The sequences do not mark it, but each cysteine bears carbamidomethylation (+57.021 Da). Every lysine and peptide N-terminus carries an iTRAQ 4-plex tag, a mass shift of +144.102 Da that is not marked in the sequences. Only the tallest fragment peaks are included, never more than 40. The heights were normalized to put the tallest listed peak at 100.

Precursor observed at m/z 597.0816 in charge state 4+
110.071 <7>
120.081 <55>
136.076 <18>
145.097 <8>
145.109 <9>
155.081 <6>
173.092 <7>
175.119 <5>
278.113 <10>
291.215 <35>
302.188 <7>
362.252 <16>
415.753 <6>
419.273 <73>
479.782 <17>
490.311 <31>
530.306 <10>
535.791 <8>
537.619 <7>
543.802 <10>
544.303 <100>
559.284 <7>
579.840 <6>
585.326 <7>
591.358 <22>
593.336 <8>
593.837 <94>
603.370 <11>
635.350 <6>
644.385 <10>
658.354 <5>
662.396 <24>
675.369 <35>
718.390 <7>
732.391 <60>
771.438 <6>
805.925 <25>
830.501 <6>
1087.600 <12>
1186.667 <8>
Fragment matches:
y1 +K	291.22
y2 +A	362.25
y3 +G	419.27
y4 +A	490.31
y5 +T	591.36
y6 +A	662.40
b3 +AKD	603.37
b3 2+	302.19
b5 +IN	830.50
b5 2+	415.75
b6 2+ +Q	479.78
b7 +E	1087.60
b7 2+	544.30
b8 +V	1186.67
b8 2+	593.84
b9 2+ +Y	675.37
b10 2+ +N	732.39
b11 2+ +F	805.93
y6-H2O	644.39
b7-NH3 2+	535.79
b8-NH3 2+	585.33
internal AT-CO	145.10
internal AT-H2O	155.08
internal AT	173.09
internal YN	278.11
imm F	120.08
imm Y	136.08
intact tag	145.11
Rank 1: AKDINQEVYNFLATAGAK
Confidence: very high
Other possibilities: n/a
Molecular formula: C99[13C]9H173N26[15N]3O31 | Calculated monoisotopic mass: 2384.3065 Da | Matched intensity: 90% | From protein: Aconitate hydratase, mitochondrial (Aco2, Q99KI0) | Residues: 143-160 | Residues whose order the peaks leave open: A1-D3, I4-N5

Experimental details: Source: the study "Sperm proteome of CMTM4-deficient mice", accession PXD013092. The sample under study is from Mus musculus. Sample conditions: material: sperm; itraq mix: Cmtm4 knockout and wild type. enzyme=trypsin. Spectrometer: Q Exactive.